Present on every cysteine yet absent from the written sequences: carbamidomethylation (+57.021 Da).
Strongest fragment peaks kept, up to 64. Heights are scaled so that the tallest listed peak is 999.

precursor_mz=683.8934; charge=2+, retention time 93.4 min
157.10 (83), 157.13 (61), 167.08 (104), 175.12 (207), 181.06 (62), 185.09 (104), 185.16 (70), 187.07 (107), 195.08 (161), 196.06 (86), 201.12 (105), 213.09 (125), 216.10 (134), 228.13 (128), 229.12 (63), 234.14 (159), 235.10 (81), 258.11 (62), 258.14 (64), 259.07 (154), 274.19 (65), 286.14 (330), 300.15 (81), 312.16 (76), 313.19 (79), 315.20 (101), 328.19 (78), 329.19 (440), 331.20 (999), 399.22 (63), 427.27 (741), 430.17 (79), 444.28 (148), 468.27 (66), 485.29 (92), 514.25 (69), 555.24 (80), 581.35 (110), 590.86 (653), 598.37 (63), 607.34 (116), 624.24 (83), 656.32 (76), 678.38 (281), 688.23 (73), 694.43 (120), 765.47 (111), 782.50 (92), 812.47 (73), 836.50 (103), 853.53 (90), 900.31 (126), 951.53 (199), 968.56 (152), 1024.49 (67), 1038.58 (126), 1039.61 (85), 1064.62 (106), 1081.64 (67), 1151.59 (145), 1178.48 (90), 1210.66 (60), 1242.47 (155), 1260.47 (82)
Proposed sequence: DILDQALLRPGR (confidence 99%)
Molecular formula: C59H103N19O18 | Mass error: -0.4 ppm | Bond coverage: 7 of 11 | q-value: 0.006 | Observed mass: 1365.772 Da | Order taken from the database: D1-I2, L3-Q5, P10-G11
Fragment ions:
157.10 83 n/a
157.13 61 n/a
167.08 104 n/a
175.12 207 y1
181.06 62 n/a
185.09 104 n/a
185.16 70 n/a
187.07 107 n/a
195.08 161 n/a
196.06 86 n/a
201.12 105 a2
213.09 125 n/a
216.10 134 n/a
228.13 128 n/a
229.12 63 b2
234.14 159 n/a
235.10 81 n/a
258.11 62 n/a
258.14 64 n/a
259.07 154 n/a
274.19 65 n/a
286.14 330 n/a
300.15 81 n/a
312.16 76 y3-NH3
313.19 79 n/a
315.20 101 n/a
328.19 78 n/a
329.19 440 y3
331.20 999 n/a
399.22 63 n/a
427.27 741 n/a
430.17 79 n/a
444.28 148 n/a
468.27 66 y4-NH3
485.29 92 y4
514.25 69 n/a
555.24 80 n/a
581.35 110 y5-NH3
590.86 653 n/a
598.37 63 y5
607.34 116 n/a
624.24 83 n/a
656.32 76 b6
678.38 281 n/a
688.23 73 n/a
694.43 120 y6-NH3
765.47 111 y7-NH3
782.50 92 y7
812.47 73 n/a
836.50 103 n/a
853.53 90 n/a
900.31 126 n/a
951.53 199 n/a
968.56 152 n/a
1024.49 67 n/a
1038.58 126 b9
1039.61 85 n/a
1064.62 106 n/a
1081.64 67 n/a
1151.59 145 n/a
1178.48 90 n/a
1210.66 60 n/a
1242.47 155 n/a
1260.47 82 n/a

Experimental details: Proteolysis: trypsin. Instrument of acquisition: Q Exactive.